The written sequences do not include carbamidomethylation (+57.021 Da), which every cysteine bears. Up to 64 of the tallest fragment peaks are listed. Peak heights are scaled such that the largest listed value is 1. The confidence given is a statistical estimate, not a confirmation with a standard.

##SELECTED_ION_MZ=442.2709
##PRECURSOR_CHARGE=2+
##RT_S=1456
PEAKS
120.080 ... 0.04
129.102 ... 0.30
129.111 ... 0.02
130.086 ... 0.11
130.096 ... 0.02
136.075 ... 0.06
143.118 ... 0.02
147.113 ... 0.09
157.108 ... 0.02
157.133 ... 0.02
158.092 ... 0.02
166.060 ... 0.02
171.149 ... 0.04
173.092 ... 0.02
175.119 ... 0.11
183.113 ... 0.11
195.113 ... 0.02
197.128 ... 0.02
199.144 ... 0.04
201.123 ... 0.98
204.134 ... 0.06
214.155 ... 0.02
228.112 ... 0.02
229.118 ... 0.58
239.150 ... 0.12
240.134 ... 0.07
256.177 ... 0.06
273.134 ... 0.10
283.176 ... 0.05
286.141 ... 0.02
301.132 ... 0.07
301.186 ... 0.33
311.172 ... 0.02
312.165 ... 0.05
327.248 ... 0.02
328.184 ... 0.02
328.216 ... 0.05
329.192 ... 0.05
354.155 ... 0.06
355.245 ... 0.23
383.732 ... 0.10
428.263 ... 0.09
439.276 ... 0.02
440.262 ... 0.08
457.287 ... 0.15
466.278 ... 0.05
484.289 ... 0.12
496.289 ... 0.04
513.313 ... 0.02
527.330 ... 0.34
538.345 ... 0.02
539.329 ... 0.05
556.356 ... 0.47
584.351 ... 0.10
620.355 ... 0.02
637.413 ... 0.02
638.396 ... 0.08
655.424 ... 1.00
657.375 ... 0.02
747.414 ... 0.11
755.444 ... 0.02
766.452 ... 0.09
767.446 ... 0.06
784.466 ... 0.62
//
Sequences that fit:
1. VEVVRPGK (very strong, 99%)
Modified residues: none; Theoretical neutral mass: 882.5287 Da; Mass error: -1.6 ppm; Explained intensity: 75%; Bonds covered: 7 of 7; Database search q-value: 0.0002; Taxon: Treponema denticola; Observed mass: 882.527 Da
Fragment matches: {"y_6": 655.42, "a_2": 201.12, "y_7": 784.47, "b_2": 229.12, "y_5": 556.36, "y_3": 301.19, "y_1-18": 129.10, "internal-VVR": 355.25, "y_4": 457.29, "internal-EVVR": 484.29, "y_1-17": 130.09, "y_7-18^2": 383.73, "y_1": 147.11, "y_7-18": 766.45, "y_6-17": 638.40, "y_4-17": 440.26, "y_7-17": 767.45, "internal-VR": 256.18, "y_2": 204.13, "y_6^2": 328.22, "b_5-18^2": 283.18, "y_5-17": 539.33, "internal-VV-28": 171.15, "internal-VV": 199.14, "y_4-18": 439.28, "b_3": 328.18}

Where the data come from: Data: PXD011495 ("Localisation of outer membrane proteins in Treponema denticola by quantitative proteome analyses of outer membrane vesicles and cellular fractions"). Sample organism: Treponema denticola ATCC 35405. Experimental condition: strain: ATCC 35405. The protein sample was treated with trypsin for digestion. Instrument: Q Exactive.